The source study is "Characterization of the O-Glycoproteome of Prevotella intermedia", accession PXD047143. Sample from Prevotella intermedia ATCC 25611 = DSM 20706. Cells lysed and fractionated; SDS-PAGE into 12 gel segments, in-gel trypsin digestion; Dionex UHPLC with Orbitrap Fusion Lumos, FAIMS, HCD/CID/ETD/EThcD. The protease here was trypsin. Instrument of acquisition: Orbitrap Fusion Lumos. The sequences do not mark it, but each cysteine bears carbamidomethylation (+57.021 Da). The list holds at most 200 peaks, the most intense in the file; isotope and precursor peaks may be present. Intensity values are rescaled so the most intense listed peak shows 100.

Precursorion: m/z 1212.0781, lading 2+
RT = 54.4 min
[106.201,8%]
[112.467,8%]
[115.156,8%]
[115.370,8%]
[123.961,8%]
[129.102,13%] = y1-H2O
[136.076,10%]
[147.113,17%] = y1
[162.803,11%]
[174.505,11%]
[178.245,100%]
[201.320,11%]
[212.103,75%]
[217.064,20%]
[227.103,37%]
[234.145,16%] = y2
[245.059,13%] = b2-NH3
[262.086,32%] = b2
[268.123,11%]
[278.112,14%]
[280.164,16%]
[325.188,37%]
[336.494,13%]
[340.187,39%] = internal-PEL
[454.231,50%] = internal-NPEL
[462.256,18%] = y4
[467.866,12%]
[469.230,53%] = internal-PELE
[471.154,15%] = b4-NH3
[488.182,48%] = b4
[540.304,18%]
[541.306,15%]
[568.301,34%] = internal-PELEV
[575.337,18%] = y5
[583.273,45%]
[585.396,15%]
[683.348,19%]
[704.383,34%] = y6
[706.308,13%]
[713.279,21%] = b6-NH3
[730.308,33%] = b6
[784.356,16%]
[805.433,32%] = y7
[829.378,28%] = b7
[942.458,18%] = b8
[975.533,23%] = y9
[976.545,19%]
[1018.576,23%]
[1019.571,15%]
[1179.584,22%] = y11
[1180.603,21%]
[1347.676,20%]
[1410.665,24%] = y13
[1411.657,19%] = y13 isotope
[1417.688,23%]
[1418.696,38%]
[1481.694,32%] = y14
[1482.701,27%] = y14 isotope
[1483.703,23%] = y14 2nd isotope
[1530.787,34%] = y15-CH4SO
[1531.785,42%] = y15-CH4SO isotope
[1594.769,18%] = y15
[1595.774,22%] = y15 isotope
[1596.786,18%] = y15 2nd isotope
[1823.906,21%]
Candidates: {"M[Oxidation]NPELEVLACAGM[Oxidation]GLTELDLSK": 0.99}
Modifications: oxidation on M1 and oxidation on M13; Elemental formula: C101H171N25O37S3; Error: -0.6 ppm; Explained intensity: 53%; Cleavages seen: 14 of 21; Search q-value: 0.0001